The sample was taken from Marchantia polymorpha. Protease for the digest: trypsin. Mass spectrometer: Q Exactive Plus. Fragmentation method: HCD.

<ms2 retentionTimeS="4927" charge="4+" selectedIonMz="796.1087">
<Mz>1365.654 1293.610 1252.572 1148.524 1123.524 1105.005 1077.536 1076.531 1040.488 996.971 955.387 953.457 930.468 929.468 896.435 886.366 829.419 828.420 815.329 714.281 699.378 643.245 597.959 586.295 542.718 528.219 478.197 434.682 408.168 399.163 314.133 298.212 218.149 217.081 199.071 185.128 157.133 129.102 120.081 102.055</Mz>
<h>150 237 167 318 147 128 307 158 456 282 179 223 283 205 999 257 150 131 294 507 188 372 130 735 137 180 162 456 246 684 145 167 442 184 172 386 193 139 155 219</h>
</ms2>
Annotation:
imm E 102.055
imm F 120.081
y1-H2O 129.102
internal SE-H2O 199.071
internal SE 217.081
y2 218.149
internal PTD 314.133
b8-H2O^2 399.163
b8^2 408.168
b9-H2O^2 434.682
b10-H2O^2 478.197
b5 528.219
b11-H2O^2 542.718
y16^3 597.959
b6 643.245
b7 714.281
b8 815.329
b9 886.366
y16^2 896.435
y17^2 953.457
b10-H2O 955.387
y18^2 996.971
y19^2 1040.488
y20^2 1105.005
y10 1123.524
y21^2 1148.524
y11 1252.572
y12 1365.654
Ranking:
1. HDGAFDATASESSNPTDILESTDKDMLDAK (confidence 90%)
Calculated monoisotopic mass: 3180.4041 Da
Precursor error: +0.5 ppm
Backbone bonds with an ion: 14 of 29
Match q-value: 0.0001
Protein: SEC7 domain-containing protein (AXG93_2637s1050, A0A176VEI4)
Protein positions: 445-474
Neutral mass: 3180.406 Da